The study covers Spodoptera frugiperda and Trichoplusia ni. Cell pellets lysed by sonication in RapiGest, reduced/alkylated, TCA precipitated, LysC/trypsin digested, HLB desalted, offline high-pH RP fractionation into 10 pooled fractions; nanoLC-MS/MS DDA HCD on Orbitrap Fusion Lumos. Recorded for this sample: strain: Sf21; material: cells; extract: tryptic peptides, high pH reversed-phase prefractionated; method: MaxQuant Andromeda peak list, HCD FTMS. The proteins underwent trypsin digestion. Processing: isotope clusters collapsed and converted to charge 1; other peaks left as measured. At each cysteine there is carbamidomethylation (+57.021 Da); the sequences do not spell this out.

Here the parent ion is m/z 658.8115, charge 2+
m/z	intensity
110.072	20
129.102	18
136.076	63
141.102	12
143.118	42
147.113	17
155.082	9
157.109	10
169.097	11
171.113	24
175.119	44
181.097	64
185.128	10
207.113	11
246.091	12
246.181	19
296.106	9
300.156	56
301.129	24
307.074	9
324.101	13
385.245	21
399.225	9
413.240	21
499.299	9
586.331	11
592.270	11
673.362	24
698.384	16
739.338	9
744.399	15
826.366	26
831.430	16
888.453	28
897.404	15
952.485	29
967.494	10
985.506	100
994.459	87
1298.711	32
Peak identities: no ion series assigned
Top hit: no confident match